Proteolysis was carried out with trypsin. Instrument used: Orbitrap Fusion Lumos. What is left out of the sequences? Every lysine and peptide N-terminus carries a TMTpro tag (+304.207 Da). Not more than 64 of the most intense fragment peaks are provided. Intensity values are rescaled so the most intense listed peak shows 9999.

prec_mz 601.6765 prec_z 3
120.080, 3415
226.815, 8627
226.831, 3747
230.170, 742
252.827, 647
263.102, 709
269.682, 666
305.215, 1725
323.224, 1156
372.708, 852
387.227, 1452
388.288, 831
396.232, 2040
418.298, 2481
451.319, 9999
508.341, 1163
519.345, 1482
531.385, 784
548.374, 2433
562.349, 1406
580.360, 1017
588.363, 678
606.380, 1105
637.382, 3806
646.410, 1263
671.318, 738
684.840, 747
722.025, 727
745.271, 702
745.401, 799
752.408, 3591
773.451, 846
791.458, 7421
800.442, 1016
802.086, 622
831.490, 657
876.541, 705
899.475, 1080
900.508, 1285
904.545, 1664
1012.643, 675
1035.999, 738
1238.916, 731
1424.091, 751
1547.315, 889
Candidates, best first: {"LTSQGLFDGEK": "99%"}
Mods: only the fixed ones
Calculated monoisotopic mass: 1802.0071 Da
Error: +0.3 ppm
Bonds covered: 9 of 10
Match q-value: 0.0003
Precursor neutral mass: 1802.008 Da
Order taken from the database: Q4-G5
Ions assigned: 451.319 (y1), 580.360 (y2), 637.382 (y3), 752.408 (y4), 899.475 (y5), 418.298 (b1), 519.345 (b2), 606.380 (b3), 791.458 (b5), 904.545 (b6), 562.349 (y2-H2O), 588.363 (b3-H2O), 773.451 (b5-H2O), 876.541 (a6), 263.102 (int. FD), 120.080 (imm. F), 305.215 (cleaved tag)